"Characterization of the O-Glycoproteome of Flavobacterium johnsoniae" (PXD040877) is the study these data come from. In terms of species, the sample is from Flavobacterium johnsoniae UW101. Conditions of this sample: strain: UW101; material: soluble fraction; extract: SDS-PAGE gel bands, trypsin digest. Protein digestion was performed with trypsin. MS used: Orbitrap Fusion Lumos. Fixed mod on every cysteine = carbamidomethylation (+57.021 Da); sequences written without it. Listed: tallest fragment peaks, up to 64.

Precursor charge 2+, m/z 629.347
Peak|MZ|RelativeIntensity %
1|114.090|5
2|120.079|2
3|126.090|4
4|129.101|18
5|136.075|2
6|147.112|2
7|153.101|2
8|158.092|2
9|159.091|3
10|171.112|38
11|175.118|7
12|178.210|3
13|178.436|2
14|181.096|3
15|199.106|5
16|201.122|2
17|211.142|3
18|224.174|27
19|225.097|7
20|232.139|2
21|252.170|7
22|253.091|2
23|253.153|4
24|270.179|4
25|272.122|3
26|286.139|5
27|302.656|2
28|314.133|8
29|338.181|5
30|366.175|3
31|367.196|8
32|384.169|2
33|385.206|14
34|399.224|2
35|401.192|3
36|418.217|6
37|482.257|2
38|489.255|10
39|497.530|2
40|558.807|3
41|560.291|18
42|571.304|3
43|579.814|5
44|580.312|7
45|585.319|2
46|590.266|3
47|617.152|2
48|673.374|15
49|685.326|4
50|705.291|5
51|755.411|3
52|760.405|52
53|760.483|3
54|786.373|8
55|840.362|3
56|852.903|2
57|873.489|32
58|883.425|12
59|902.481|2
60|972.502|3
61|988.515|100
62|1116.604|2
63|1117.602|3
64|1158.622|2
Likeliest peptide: (+42.01)-VKDISLAAWGR
Certainty: 85%
Molecular formula: C57H92N16O16 | Monoisotopic mass: 1256.6877 Da | Bonds covered: 10 of 10 | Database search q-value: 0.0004 | Source protein: Adenosylhomocysteinase (ahcY, A5FJK3) | Protein positions: 13-23 | Protein's organism: Flavobacterium johnsoniae | Precursor neutral mass: 1256.679 Da | Order taken from the database: none
Fragment matches: a1 (114.090), y1-17 (158.092), immonium W (159.091), y1 (175.118), int. IS (201.122), y2 (232.139), b2-18 (252.170), b2-17 (253.153), b2 (270.179), b3-18 (367.196), b3 (385.206), y3-17 (401.192), y3 (418.217), y4 (489.255), y10^2+ (558.807), y5 (560.291), b5 (585.319), y6 (673.374), y7 (760.405), y8 (873.489), y9 (988.515), y10 (1116.604), y10 13C (1117.602)